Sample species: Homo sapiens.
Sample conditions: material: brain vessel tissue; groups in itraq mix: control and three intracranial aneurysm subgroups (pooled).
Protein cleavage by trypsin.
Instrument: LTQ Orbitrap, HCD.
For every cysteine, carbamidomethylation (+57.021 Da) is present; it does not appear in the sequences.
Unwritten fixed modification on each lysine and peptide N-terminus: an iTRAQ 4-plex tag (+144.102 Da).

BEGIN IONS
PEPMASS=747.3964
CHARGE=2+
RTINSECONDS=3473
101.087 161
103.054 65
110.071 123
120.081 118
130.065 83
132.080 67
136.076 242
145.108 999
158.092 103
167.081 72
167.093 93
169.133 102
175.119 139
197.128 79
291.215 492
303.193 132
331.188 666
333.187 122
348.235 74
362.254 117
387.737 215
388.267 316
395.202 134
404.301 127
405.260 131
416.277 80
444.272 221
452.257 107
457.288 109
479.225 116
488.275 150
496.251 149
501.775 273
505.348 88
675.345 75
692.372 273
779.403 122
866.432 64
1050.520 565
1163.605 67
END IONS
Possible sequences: {"WLPSSSPVTGYR": 0.99}
Modifications: only the fixed ones
Calculated monoisotopic mass: 1492.7796 Da
Error: -0.9 ppm
Matched intensity: 58%
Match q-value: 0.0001
From protein: Fibronectin (FN1, P02751)
Residues: 1653-1664
Precursor neutral mass: 1492.778 Da
Assignments: 175.119: y1+, 395.202: y3+, 496.251: y4+, 692.372: y6+, 779.403: y7+, 866.432: y8+, 1050.520: y10+, 1163.605: y11+, 331.188: b1+, 444.272: b2+, 158.092: y1-NH3+, 479.225: y4-NH3+, 675.345: y6-NH3+, 303.193: a1+, 416.277: a2+, 169.133: internal-PV-CO, 197.128: internal-PV, 136.076: imm(Y), 145.108: cleaved tag